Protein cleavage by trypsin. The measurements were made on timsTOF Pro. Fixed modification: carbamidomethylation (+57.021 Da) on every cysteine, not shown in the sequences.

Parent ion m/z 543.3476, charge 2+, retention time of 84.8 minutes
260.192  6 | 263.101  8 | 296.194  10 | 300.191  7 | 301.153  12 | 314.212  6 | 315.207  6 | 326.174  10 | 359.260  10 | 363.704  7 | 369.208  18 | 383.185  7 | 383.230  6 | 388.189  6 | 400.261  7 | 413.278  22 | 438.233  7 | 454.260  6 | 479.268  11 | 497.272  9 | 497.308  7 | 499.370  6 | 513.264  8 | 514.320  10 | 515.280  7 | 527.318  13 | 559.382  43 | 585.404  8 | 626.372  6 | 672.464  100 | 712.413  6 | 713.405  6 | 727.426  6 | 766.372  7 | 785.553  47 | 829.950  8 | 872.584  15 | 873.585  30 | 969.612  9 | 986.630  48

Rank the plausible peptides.
VNSLISLVIK
Certainty: near certain

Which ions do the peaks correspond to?
y(2): 260.192
internal SLV: 300.191
b(3): 301.153
y(3): 359.260
internal ISLV: 413.278
b(5): 527.318
y(5): 559.382
y(6): 672.464
b(7): 727.426
y(7): 785.553
y(8): 872.584
y(9)-NH3: 969.612
y(9): 986.630

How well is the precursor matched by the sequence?
Since the calculated m/z is 543.3501, the error works out to -4.6 ppm.

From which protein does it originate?
Uncharacterized protein C962.01 (SPCC962.01, O14065), residues 364 to 373.

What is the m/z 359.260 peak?
The annotation at m/z 359.260 is y(3), which stands for the last 3 residues (VIK), charge 1+.